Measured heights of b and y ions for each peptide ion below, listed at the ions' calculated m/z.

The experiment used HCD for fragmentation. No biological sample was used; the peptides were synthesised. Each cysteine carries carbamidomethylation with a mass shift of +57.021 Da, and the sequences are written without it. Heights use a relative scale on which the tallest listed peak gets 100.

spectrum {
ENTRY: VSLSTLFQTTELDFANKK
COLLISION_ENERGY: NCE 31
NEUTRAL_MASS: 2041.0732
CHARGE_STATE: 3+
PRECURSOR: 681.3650
Ion m/z | Int. | ion
871.952 | 100 | y15++
928.494 | 60 | y16++
972.010 | 55 | y17++
721.370 | 55 | y12++
187.108 | 50 | b2
1166.605 | 42 | y10
828.436 | 36 | y14++
722.383 | 35 | y6
777.912 | 31 | y13++
1065.557 | 28 | y9
1294.664 | 27 | y11
147.113 | 27 | y1
1441.732 | 26 | y12
964.510 | 23 | y8
607.356 | 21 | y5
835.467 | 19 | y7
647.836 | 14 | y11++
460.288 | 13 | y4
583.806 | 8 | y10++
}

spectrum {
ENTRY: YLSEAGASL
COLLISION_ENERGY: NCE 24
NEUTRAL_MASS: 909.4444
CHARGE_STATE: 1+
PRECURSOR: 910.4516
Ion m/z | Int. | ion
692.325 | 100 | b7
779.357 | 55 | b8
634.304 | 40 | y7
564.266 | 40 | b5
418.230 | 31 | y5
621.288 | 23 | b6
547.272 | 15 | y6
493.229 | 13 | b4
277.155 | 6 | b2
364.187 | 4 | b3
219.134 | 4 | y2
347.193 | 3 | y4
747.388 | 2 | y8
290.171 | 1 | y3
}

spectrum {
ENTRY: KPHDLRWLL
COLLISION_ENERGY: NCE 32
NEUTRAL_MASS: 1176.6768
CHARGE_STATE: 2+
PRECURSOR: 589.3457
Ion m/z | Int. | ion
476.772 | 100 | y7++
1049.589 | 78 | y8
525.298 | 69 | y8++
815.477 | 67 | y6
952.536 | 66 | y7
700.450 | 59 | y5
226.155 | 47 | b2
132.102 | 39 | y1
523.798 | 23 | b8++
}

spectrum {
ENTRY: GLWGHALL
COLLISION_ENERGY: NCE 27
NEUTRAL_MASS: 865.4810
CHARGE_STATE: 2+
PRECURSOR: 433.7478
Ion m/z | Int. | ion
696.383 | 100 | y6
132.102 | 47 | y1
171.113 | 39 | b2
348.695 | 38 | y6++
735.394 | 33 | b7
510.303 | 31 | y5
622.310 | 18 | b6
453.282 | 15 | y4
405.237 | 7 | y7++
245.186 | 6 | y2
}

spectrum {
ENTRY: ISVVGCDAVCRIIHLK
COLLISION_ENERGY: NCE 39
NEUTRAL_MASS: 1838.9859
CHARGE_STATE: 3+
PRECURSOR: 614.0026
Ion m/z | Int. | ion
201.123 | 100 | b2
260.197 | 96 | y2
721.374 | 94 | y12++
147.113 | 81 | y1
397.256 | 64 | y3
770.908 | 50 | y13++
1441.740 | 34 | y12
939.556 | 30 | y7
555.334 | 24 | y9++
1109.661 | 24 | y9
1038.624 | 22 | y8
863.958 | 19 | y15++
1330.661 | 16 | b12
510.340 | 13 | y4
1224.688 | 12 | y10
692.863 | 10 | y11++
779.525 | 10 | y6
300.192 | 9 | b3
1540.809 | 9 | y13
1443.745 | 9 | b13
1217.577 | 8 | b11
612.848 | 7 | y10++
722.376 | 7 | b13++
1384.719 | 7 | y11
}

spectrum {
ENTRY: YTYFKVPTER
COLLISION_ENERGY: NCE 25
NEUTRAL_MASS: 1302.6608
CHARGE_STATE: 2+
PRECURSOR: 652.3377
Ion m/z | Int. | ion
520.282 | 100 | y8++
502.262 | 85 | y4
601.330 | 68 | y5
729.425 | 64 | y6
876.494 | 60 | y7
570.806 | 44 | y9++
802.413 | 39 | b6
1039.557 | 35 | y8
265.118 | 26 | b2
575.250 | 15 | b4
428.182 | 13 | b3
175.119 | 12 | y1
703.345 | 11 | b5
438.751 | 9 | y7++
1129.556 | 4 | b9
365.216 | 3 | y6++
}

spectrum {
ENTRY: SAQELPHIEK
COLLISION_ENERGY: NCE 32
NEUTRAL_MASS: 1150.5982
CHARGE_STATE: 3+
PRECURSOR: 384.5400
Ion m/z | Int. | ion
623.351 | 100 | y5
312.179 | 50 | y5++
159.076 | 43 | b2
526.298 | 38 | y4
389.239 | 34 | y3
147.113 | 30 | y1
276.155 | 18 | y2
736.435 | 12 | y6
263.653 | 9 | y4++
865.478 | 8 | y7
368.721 | 5 | y6++
287.135 | 2 | b3
}

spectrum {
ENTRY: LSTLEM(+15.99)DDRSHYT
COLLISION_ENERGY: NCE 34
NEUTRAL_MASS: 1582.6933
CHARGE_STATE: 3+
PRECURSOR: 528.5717
Ion m/z | Int. | ion
201.123 | 100 | b2
120.066 | 98 | y1
283.129 | 90 | y2
893.375 | 81 | y7
778.348 | 80 | y6
585.230 | 73 | y9++
692.296 | 50 | y11++
663.321 | 48 | y5
1040.410 | 43 | y8
641.772 | 37 | y10++
735.812 | 36 | y12++
389.678 | 33 | y6++
1169.453 | 33 | y9
520.709 | 24 | y8++
447.191 | 21 | y7++
302.171 | 13 | b3
}

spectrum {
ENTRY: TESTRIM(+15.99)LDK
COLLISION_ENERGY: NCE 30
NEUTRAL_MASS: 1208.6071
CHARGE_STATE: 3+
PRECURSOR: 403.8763
Ion m/z | Int. | ion
490.266 | 100 | y8++
554.787 | 28 | y9++
147.113 | 19 | y1
231.098 | 17 | b2
262.140 | 7 | y2
446.750 | 6 | y7++
375.224 | 5 | y3
575.278 | 4 | b5
522.259 | 2 | y4
396.226 | 1 | y6++
835.398 | 1 | b7
}

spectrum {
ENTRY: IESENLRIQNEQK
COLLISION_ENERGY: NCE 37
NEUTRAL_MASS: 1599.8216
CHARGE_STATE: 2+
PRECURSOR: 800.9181
Ion m/z | Int. | ion
243.134 | 100 | b2
1326.665 | 69 | b11
842.437 | 64 | b7
1358.702 | 59 | y11
147.113 | 59 | y1
1083.579 | 41 | b9
275.171 | 41 | y2
955.521 | 38 | b8
679.855 | 36 | y11++
1197.622 | 34 | b10
518.257 | 29 | y4
1142.628 | 27 | y9
915.501 | 27 | y7
744.376 | 27 | y12++
330.166 | 18 | b3
1487.745 | 16 | y12
759.400 | 16 | y6
1028.585 | 15 | y8
1454.723 | 14 | b12
1271.670 | 14 | y10
646.315 | 12 | y5
404.214 | 12 | y3
571.817 | 9 | y9++
636.339 | 7 | y10++
573.251 | 7 | b5
686.336 | 6 | b6
599.315 | 2 | b10++
459.209 | 2 | b4
}

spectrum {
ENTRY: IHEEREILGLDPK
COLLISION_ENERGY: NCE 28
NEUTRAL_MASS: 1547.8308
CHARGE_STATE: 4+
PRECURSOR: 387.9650
Ion m/z | Int. | ion
244.166 | 100 | y2
397.693 | 62 | b6++
454.235 | 51 | b7++
539.288 | 36 | b9++
529.298 | 29 | y5
147.113 | 20 | y1
794.379 | 20 | b6
251.150 | 17 | b2
359.193 | 9 | y3
510.777 | 9 | b8++
1077.569 | 6 | b9
907.463 | 5 | b7
472.277 | 5 | y4
333.172 | 2 | b5++
595.830 | 1 | b10++
122.586 | 1 | y2++
}

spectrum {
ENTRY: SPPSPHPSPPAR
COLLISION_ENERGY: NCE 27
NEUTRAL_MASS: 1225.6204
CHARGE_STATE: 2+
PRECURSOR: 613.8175
Ion m/z | Int. | ion
570.301 | 100 | y11++
1042.543 | 91 | y10
624.346 | 73 | y6
521.775 | 58 | y10++
185.092 | 53 | b2
858.458 | 51 | y8
945.490 | 41 | y9
429.733 | 33 | y8++
603.289 | 32 | b6
369.177 | 29 | b4
440.262 | 21 | y4
787.373 | 15 | b8
175.119 | 14 | y1
282.145 | 10 | b3
761.405 | 10 | y7
1052.516 | 7 | b11
}